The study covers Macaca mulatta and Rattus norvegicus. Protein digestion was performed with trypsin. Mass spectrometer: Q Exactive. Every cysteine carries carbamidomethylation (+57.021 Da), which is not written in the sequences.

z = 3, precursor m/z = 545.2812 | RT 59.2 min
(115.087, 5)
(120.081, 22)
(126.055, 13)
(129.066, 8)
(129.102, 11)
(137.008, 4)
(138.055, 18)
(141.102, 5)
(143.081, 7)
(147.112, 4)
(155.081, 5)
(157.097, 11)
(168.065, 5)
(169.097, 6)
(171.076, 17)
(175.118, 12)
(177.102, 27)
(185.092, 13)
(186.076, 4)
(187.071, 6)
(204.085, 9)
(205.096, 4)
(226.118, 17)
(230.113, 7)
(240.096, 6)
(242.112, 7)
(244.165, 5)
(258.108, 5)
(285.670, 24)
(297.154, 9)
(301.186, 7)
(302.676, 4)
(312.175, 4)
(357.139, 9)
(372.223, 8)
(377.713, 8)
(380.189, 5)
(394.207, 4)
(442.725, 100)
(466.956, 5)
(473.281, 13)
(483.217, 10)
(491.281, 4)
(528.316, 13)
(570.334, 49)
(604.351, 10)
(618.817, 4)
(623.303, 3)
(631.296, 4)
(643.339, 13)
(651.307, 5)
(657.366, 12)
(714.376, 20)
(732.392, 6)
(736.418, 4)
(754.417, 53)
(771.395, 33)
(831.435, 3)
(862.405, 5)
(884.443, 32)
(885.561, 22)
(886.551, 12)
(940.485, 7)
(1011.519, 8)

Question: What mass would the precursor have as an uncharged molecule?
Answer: First m/z − 1.00728, then × 3: 1632.822 Da.

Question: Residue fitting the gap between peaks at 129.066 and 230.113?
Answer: Gap: 101.047 | Match: threonine (T) | Residue mass: 101.048

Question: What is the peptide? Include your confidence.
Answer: GATPAPQAGEPSPGLGAR
Conf.: high
Could also be: none

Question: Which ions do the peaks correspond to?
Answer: {"b2+": 129.066, "y1+": 175.118, "b3+": 230.113, "AGE-H2O internal": 240.096, "SPG internal": 242.112, "AGE internal": 258.108, "y6++": 285.670, "APQ internal": 297.154, "y8++": 377.713, "b5-H2O+": 380.189, "PAPQ internal": 394.207, "y5+": 473.281, "PQAGE internal": 483.217, "y6+": 570.334, "y13++": 618.817, "y7+": 657.366, "y8+": 754.417, "b10-H2O+": 862.405, "y10+": 940.485, "y11+": 1011.519}

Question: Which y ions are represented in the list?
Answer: y1, y5, y6, y7, y8, y10, y11 and y13.

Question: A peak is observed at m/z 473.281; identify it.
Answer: Peak m/z 473.281 -> y5+: the last 5 residues (GLGAR), charge 1+.